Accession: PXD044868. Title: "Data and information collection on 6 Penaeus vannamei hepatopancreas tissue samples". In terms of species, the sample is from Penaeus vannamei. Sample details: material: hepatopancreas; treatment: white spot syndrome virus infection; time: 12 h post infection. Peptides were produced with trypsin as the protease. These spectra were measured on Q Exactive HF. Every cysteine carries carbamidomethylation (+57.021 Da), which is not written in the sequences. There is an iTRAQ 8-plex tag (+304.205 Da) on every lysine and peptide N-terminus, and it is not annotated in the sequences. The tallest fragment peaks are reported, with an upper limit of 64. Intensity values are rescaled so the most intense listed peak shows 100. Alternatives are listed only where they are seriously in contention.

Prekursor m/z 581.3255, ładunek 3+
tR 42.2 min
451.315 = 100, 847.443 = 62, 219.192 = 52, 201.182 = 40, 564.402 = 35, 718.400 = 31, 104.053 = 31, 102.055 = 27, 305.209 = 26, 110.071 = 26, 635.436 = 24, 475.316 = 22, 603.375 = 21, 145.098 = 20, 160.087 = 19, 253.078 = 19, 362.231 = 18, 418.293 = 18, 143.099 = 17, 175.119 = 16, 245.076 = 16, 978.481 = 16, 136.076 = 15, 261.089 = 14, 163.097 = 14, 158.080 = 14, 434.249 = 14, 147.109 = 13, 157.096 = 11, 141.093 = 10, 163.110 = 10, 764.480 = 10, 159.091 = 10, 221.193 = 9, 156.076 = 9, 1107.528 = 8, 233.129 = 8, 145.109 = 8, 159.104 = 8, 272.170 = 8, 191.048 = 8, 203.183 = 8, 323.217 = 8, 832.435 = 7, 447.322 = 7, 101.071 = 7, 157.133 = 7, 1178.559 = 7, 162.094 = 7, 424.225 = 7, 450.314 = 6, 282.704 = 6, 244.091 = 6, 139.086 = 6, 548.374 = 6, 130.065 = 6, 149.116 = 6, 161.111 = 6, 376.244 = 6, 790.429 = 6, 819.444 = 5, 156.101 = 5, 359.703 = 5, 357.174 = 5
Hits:
1. GLQDEMEALK [0.99]
Mods: only the fixed ones; Chemical formula: C61[13C]14H128N18[15N]2O24S; Precursor error: +0.3 ppm; Explained intensity: 44%; Bond coverage: 9 of 9; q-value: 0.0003; Organism: Penaeus vannamei; Measured neutral mass: 1740.955 Da
Explained peaks: 101.071 is imm Q | 102.055 is imm E | 104.053 is imm M | 282.704 is y2 2+ | 357.174 is int(LQD) | 362.231 is b1 | 447.322 is a2 | 451.315 is y1 | 475.316 is b2 | 564.402 is y2 | 603.375 is b3 | 635.436 is y3 | 718.400 is b4 | 764.480 is y4 | 819.444 is a5 | 847.443 is b5 | 978.481 is b6 | 1107.528 is b7 | 1178.559 is b8